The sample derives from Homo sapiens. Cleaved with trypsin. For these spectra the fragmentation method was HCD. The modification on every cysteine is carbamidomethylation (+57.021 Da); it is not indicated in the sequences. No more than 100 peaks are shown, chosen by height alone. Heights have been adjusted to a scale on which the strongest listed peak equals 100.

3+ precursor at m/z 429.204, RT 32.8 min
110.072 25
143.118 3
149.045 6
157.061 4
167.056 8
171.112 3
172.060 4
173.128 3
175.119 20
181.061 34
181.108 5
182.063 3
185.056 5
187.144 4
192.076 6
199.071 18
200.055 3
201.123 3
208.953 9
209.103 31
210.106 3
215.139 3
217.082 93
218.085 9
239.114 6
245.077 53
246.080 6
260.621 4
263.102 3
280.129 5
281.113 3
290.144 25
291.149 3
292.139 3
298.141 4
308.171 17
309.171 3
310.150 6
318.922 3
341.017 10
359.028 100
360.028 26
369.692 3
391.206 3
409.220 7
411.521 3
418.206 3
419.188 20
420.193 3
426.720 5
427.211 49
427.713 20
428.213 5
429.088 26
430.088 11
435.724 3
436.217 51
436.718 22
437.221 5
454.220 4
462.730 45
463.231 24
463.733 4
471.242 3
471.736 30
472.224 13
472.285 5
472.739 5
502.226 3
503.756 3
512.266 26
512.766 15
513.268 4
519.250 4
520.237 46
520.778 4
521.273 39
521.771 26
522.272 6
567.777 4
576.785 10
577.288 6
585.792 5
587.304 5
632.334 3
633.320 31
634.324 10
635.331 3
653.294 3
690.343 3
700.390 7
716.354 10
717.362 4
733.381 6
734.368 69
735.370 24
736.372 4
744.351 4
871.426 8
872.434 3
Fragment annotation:
* 175.119 = y1+ +R
* 290.144 = y2+ +N[Deamidated]
* 419.188 = y3+ +E
* 520.237 = y4+ +T
* 260.621 = y4++
* 633.320 = y5+ +L
* 734.368 = y6+ +T
* 871.426 = y7+ +H
* 436.217 = y7++
* 471.736 = y8++ +A
* 521.273 = y9++ +V
* 585.792 = y10++ +E
* 245.077 = b2+ +DE
* 653.294 = b6+
* 502.226 = y4-H2O+
* 716.354 = y6-H2O+
* 427.211 = y7-H2O++
* 462.730 = y8-H2O++
* 512.266 = y9-H2O++
* 576.785 = y10-H2O++
* 217.082 = a2+
* 143.118 = int VA-CO
* 171.112 = int VA
* 181.108 = int AH-CO
* 187.144 = int TL-CO
* 209.103 = int AH
* 215.139 = int TL
* 239.114 = int HT
* 292.139 = int AHT-H2O
* 308.171 = int VAH
* 310.150 = int AHT
* 409.220 = int VAHT
* 110.072 = Imm-H
* 210.106 = int AH iso1
* 218.085 = a2+ iso1
* 246.080 = b2+ iso1
* 291.149 = y2+ iso1
* 420.193 = y3+ iso1
* 427.713 = y7-H2O++ iso1
* 428.213 = y7-H2O++ iso2
* 436.718 = y7++ iso1
* 437.221 = y7++ iso2
* 463.231 = y8-H2O++ iso1
* 463.733 = y8-H2O++ iso2
* 512.766 = y9-H2O++ iso1
* 513.268 = y9-H2O++ iso2
* 521.771 = y9++ iso1
* 522.272 = y9++ iso2
* 577.288 = y10-H2O++ iso1
* 634.324 = y5+ iso1
* 635.331 = y5+ iso2
* 717.362 = y6-H2O+ iso1
* 735.370 = y6+ iso1
* 736.372 = y6+ iso2
* 872.434 = y7+ iso1
Candidates, best first:
* DEVAHTLTEN[Deamidated]R (confidence 0.99)
Molecular formula: C52H84N16O22
Cleavages seen: 10 of 10
Protein: RAC-alpha serine/threonine-protein kinase (AKT1, P31749)
Stretches of unproven order: none